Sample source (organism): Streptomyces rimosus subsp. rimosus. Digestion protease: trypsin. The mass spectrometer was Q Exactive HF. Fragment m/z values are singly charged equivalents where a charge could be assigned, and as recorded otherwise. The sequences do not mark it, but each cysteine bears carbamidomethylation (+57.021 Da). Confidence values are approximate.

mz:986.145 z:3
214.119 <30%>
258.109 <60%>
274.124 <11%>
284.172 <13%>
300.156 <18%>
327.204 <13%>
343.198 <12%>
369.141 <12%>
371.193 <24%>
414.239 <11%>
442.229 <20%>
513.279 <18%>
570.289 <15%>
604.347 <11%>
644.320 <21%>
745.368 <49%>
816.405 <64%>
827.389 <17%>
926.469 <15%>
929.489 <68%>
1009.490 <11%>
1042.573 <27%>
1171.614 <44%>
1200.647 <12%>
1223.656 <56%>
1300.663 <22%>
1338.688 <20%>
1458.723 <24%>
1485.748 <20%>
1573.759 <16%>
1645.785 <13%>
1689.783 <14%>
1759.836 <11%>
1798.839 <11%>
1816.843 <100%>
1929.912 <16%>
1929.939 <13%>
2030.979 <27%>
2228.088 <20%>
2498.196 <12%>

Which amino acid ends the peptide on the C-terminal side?
Lysine (K).

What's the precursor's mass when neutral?
Take the m/z, subtract 1.00728, multiply what remains by 3, and you get 2955.413 Da.

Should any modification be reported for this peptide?
No, there is none to report.

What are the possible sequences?
AGELAQGEAVTIGADDGTEEILATMTQHK (0.99)

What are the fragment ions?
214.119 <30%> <unknown>
258.109 <60%> <b3>
274.124 <11%> <unknown>
284.172 <13%> <y2>
300.156 <18%> <int(GEL)>
327.204 <13%> <unknown>
343.198 <12%> <a4>
369.141 <12%> <unknown>
371.193 <24%> <b4>
414.239 <11%> <a5>
442.229 <20%> <b5>
513.279 <18%> <y4>
570.289 <15%> <b6>
604.347 <11%> <unknown>
644.320 <21%> <y5>
745.368 <49%> <y6>
816.405 <64%> <y7>
827.389 <17%> <b9>
926.469 <15%> <unknown>
929.489 <68%> <y8>
1009.490 <11%> <b11-H2O>
1042.573 <27%> <y9>
1171.614 <44%> <y10>
1200.647 <12%> <unknown>
1223.656 <56%> <unknown>
1300.663 <22%> <y11>
1338.688 <20%> <unknown>
1458.723 <24%> <y13>
1485.748 <20%> <unknown>
1573.759 <16%> <y14>
1645.785 <13%> <unknown>
1689.783 <14%> <unknown>
1759.836 <11%> <unknown>
1798.839 <11%> <y17-H2O>
1816.843 <100%> <y17>
1929.912 <16%> <y18>
1929.939 <13%> <unknown>
2030.979 <27%> <y19>
2228.088 <20%> <unknown>
2498.196 <12%> <y24-NH3>

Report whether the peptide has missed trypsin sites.
Missed sites: 0.